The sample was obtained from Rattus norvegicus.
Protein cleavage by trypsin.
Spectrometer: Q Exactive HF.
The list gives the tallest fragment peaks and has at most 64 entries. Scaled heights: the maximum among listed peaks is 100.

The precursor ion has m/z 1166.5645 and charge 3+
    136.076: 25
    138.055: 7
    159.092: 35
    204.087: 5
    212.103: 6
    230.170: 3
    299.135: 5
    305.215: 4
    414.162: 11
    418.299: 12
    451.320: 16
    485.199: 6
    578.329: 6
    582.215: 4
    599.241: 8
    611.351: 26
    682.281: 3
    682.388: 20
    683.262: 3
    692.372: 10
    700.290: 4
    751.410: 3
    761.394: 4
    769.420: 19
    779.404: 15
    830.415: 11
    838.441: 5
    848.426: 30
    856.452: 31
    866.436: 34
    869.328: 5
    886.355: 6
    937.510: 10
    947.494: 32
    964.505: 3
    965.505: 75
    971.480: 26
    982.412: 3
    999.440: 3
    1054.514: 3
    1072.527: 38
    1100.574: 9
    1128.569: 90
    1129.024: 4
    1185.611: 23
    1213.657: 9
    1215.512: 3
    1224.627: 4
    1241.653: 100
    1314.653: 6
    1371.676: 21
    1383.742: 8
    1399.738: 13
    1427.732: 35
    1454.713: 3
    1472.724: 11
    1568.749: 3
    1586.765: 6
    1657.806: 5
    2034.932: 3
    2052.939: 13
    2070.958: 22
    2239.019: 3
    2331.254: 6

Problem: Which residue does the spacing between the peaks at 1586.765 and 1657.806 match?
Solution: The interval measures 71.041 and matches alanine (A), residue mass 71.037.

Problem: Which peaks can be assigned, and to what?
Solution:
| m/z | ion |
|---|---|
| 451.320 | y1 +K(+304.21) |
| 611.351 | y2 +C(+57.02) |
| 682.388 | y3 +A |
| 769.420 | y4 +S |
| 856.452 | y5 +S |
| 971.480 | y6 +D |
| 1072.527 | y7 +T |
| 1185.611 | y8 +L |
| 1314.653 | y9 +E |
| 1371.676 | y10 +G |
| 1472.724 | y11 +T |
| 1586.765 | y12 +N |
| 1657.806 | y13 +A |
| 2070.958 | y17 |
| 1129.024 | y18²⁺ +W |
| 418.299 | b1 +(+304.21)-I |
| 578.329 | b2 +C(+57.02) |
| 692.372 | b3 +N |
| 779.404 | b4 +S |
| 866.436 | b5 +S |
| 965.505 | b6 +V |
| 1128.569 | b7 +Y |
| 1241.653 | b8 +L |
| 1427.732 | b9 +W |
| 751.410 | y4-H2O |
| 838.441 | y5-H2O |
| 1054.514 | y7-H2O |
| 1454.713 | y11-H2O |
| 1568.749 | y12-H2O |
| 2052.939 | y17-H2O |
| 2239.019 | y18-H2O |
| 761.394 | b4-H2O |
| 848.426 | b5-H2O |
| 947.494 | b6-H2O |
| 1224.627 | b8-NH3 |
| 937.510 | a6 |
| 1100.574 | a7 |
| 1213.657 | a8 |
| 1399.738 | a9 |
| 212.103 | int. PN |
| 299.135 | int. PNS |
| 414.162 | int. PNSD |
| 485.199 | int. PNSDA |
| 599.241 | int. PNSDAN |
| 136.076 | imm Y |
| 159.092 | imm W |
| 305.215 | whole tag |

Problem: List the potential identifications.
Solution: (+304.21)-IC(+57.02)NSSVYLWPNSDANTGELTDSSAC(+57.02)K(+304.21), high, 99%

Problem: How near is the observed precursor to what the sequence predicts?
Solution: The m/z calculates to 1166.5651, so the error is -0.5 ppm.

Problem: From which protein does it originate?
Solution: Ufm1-specific protease 2 (Ufsp2, Q5XIB4), residues 49 to 74.

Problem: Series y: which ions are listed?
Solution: y1, y2, y3, y4, y5, y6, y7, y8, y9, y10, y11, y12, y13, y17 and y18.